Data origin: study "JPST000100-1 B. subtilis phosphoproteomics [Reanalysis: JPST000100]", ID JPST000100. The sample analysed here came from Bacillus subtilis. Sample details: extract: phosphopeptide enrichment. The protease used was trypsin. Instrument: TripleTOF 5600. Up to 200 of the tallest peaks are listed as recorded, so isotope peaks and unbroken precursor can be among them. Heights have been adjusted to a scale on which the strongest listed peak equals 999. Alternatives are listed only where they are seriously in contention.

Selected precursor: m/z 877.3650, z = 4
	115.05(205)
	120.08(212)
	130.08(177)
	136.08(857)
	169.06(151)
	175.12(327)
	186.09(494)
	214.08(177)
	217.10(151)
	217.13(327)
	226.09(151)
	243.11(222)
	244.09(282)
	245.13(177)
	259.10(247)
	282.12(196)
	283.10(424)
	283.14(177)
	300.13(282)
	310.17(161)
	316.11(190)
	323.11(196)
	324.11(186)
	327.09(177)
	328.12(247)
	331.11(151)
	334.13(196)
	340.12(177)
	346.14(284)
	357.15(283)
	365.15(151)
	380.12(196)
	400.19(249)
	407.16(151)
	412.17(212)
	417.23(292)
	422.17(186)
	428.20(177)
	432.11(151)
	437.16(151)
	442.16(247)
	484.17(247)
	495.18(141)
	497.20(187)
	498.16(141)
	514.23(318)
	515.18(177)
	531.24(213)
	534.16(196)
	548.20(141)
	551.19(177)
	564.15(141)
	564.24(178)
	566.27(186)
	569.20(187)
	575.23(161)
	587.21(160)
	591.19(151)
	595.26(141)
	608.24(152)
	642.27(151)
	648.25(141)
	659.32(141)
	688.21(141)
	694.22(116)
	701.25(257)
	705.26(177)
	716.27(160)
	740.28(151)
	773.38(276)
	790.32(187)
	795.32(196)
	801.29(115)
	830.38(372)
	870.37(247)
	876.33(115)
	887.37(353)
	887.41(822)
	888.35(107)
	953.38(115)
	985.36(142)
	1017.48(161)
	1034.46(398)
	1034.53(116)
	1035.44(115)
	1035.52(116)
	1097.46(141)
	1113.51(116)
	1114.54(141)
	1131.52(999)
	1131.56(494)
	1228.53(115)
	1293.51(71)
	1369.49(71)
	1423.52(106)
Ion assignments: 175.12 y_1+ +R | 417.23 y_3+ +NQ | 659.32 y_5+ +QN | 773.38 y_6+ +N | 830.38 y_7+ +G | 887.41 y_8+ +G | 1034.46 y_9+ +F | 1131.52 y_10+ +P | 566.27 y_10++ | 887.37 y_17++ | 115.05 b_2+ +GG | 259.10 b_4+ +SG | 346.14 b_5+ +S | 1423.52 b_17+ | 400.19 y_3-NH3+ | 514.23 y_4-NH3+ | 870.37 y_8-NH3+ | 1228.53 y_11-NH3+ | 1097.46 y_20-H2O++ | 328.12 b_5-H2O+ | 442.16 b_7-H2O+ | 243.11 internal-GGQ | 300.13 internal-GQN | 357.15 internal-NQN | 120.08 F immonium | 136.08 Y immonium
Possible identities:
- GGSGSGGYNEGNSGGGQYFGGGQNDNPFGGNQNNQR, probability 0.90
PTMs: none | Mass error: +0.6 ppm | Precursor neutral mass: 3505.431 Da | Peptide ends: one end was not made by the enzyme | Stretches of unproven order: S3-G4, G6-Q17, Y18-F19, G20-N26, Q32-N33, N34-Q35